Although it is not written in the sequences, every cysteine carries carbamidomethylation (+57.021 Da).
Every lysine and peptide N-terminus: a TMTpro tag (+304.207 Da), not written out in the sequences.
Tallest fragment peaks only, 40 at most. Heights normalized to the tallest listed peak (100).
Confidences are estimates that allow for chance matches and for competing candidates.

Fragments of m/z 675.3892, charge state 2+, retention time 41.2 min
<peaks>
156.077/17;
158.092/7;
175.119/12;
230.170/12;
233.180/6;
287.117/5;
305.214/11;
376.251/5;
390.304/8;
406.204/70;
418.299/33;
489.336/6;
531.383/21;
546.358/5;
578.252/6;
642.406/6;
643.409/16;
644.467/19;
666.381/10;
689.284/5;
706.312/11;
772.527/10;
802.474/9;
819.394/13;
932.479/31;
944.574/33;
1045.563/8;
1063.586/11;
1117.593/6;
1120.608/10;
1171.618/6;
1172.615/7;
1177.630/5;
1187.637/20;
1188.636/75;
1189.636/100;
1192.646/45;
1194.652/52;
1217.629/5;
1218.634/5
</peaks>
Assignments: 158.092 -> y1-17, 175.119 -> y1, 305.214 -> cleaved tag, 390.304 -> a1, 406.204 -> y4, 418.299 -> b1, 531.383 -> b2, 578.252 -> y6, 644.467 -> b3, 666.381 -> parent-18^2, 689.284 -> y7-17, 706.312 -> y7, 772.527 -> b4, 819.394 -> y8, 932.479 -> y9, 944.574 -> b6
Best candidate: LLIQGDSSGR (very high)
Formula: C51[13C]7H101N15[15N]2O19
Precursor error: +0.2 ppm
Protein match: WD repeat-containing protein 7 (Wdr7, Q920I9)
Organism: Mus musculus
Observed mass: 1348.764 Da
Order taken from the database: G5-D6, S7-G9

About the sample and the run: Sample: Mus musculus. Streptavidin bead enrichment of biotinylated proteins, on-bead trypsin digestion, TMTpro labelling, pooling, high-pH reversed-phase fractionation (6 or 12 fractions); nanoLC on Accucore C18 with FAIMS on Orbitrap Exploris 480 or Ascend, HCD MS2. The sample: extract: streptavidin-enriched biotinylated proteins; fraction: fraction 8. Enzyme: trypsin. Which fragmentation method? HCD.